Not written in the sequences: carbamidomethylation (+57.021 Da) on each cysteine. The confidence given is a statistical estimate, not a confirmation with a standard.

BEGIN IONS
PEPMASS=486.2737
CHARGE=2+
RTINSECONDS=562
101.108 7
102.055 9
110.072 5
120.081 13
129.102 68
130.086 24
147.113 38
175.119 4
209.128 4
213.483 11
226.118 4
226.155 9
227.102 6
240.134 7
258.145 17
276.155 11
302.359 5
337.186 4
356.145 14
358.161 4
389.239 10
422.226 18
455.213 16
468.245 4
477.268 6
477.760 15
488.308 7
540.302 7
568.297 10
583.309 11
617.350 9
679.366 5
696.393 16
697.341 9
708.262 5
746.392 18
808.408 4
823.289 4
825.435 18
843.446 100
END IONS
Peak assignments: [(101.108, "a1"), (102.055, "Imm-E"), (129.102, "y1-H2O"), (130.086, "y1-NH3"), (147.113, "y1"), (209.128, "b2-NH3"), (226.155, "b2"), (227.102, "int. PE"), (258.145, "y2-H2O"), (276.155, "y2"), (337.186, "b3-H2O"), (356.145, "int. PEE"), (358.161, "int. EEV"), (389.239, "y3"), (422.226, "y7++"), (455.213, "int. PEEV"), (477.268, "prec-H2O++"), (477.760, "prec-NH3++"), (488.308, "y4"), (568.297, "int. PEEVL"), (583.309, "b5"), (617.350, "y5"), (679.366, "b6-NH3"), (696.393, "b6"), (697.341, "int. PEEVLE"), (746.392, "y6"), (808.408, "b7-NH3"), (825.435, "b7"), (843.446, "y7")]
Putative IDs:
1. KPEEVLEK (99%)
Modified residues: none
Calculated monoisotopic mass: 970.5335 Da
Precursor mass error: -0.7 ppm
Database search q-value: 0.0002
Specificity: one end was not made by the enzyme

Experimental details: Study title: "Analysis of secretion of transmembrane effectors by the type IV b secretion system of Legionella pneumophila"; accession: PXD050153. Derived from Legionella pneumophila. Proteins were digested with trypsin. These are HCD spectra acquired on Q Exactive.